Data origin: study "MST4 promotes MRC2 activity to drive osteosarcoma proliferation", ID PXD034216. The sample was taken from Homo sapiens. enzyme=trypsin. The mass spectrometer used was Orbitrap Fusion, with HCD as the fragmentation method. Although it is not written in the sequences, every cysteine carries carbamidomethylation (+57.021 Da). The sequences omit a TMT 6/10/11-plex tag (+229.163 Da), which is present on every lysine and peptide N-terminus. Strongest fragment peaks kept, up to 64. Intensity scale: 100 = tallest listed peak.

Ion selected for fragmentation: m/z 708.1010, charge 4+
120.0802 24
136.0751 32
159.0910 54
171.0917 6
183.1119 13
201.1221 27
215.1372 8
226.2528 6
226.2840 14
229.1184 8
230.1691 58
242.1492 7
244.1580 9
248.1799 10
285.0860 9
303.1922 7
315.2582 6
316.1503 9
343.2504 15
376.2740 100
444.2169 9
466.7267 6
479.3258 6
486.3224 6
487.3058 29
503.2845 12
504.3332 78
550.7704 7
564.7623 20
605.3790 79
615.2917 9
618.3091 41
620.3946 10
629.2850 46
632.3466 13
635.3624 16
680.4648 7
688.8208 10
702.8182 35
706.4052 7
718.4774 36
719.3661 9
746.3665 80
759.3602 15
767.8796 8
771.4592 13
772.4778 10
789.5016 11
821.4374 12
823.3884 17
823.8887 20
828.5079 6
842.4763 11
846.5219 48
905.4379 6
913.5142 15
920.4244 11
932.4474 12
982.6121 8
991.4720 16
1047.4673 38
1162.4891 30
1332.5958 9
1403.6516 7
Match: FGNQEDAHEFLQYTVDAMQK [0.99]
Mods: only the fixed ones
Formula: C120[13C]8H191N29[15N]2O39S
Calculated mass: 2828.3845 Da
Backbone bonds with an ion: 12 of 19
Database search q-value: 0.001
Organism: Homo sapiens
Measured neutral mass: 2828.375 Da
Residues the ladder does not order: F1-D6, Y13-V15
Marked peaks: 376.2740 (y1 +K) | 504.3332 (y2 +Q) | 635.3624 (y3 +M) | 706.4052 (y4 +A) | 821.4374 (y5 +D) | 920.4244 (b6) | 991.4720 (b7 +A) | 564.7623 (b8 2+ +H) | 629.2850 (b9 2+ +E) | 702.8182 (b10 2+ +F) | 759.3602 (b11 2+ +L) | 823.3884 (b12 2+ +Q) | 486.3224 (y2-H2O) | 487.3058 (y2-NH3) | 244.1580 (y2-NH3 2+) | 316.1503 (int. TVD) | 120.0802 (imm(F)) | 136.0751 (imm(Y)) | 230.1691 (tag ion) | 823.8887 (b12 2+ isotope)